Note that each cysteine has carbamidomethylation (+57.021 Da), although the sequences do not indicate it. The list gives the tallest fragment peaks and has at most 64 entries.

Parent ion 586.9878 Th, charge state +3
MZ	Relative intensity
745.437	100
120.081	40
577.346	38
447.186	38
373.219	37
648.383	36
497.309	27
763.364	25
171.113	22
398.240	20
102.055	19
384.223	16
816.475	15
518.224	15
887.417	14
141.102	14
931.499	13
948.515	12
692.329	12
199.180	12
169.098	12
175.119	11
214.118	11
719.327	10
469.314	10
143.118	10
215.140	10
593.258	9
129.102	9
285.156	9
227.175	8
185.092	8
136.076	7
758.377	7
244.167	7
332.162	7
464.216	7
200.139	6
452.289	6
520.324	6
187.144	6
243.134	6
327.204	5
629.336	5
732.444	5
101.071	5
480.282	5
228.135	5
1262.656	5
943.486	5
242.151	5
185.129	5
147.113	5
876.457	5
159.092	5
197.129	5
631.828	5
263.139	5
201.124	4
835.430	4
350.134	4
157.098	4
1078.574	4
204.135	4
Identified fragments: 175.119 = y1; 520.324 = y4; 577.346 = y5; 648.383 = y6; 745.437 = y7; 373.219 = y7++; 816.475 = y8; 931.499 = y9; 1078.574 = y10; 1262.656 = y12; 631.828 = y12++; 171.113 = b2; 384.223 = b4; 497.309 = b5; 943.486 = b9; 480.282 = b5-NH3; 143.118 = a2; 469.314 = a5; 141.102 = AP-CO internal; 157.098 = PS-CO internal; 169.098 = AP internal; 185.092 = PS internal; 200.139 = NI-CO internal; 214.118 = VN internal; 228.135 = NI internal; 285.156 = AVN internal; 327.204 = VNI internal; 332.162 = PSF internal; 350.134 = SFD internal; 398.240 = AVNI internal; 447.186 = PSFD internal; 518.224 = PSFDA internal; 120.081 = imm(F)
Ranked matches: {"VAVNIPSFDAPAGFVVR": 0.99}
Monoisotopic mass: 1757.9465 Da
Mass error: -2.8 ppm
Intensity explained: 69%
Bonds covered: 11 of 16
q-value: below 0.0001
Order taken from the database: V1-A2, V3-N4, P6-S7, F14-V16

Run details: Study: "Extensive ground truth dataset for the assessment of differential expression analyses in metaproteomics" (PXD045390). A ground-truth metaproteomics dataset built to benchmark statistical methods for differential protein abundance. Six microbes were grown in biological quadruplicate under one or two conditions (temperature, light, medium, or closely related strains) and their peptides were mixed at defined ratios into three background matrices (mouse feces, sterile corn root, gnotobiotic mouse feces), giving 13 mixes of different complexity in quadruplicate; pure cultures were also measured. The proteins underwent trypsin digestion. Note that the data were acquired on Orbitrap Exploris 480 with HCD fragmentation.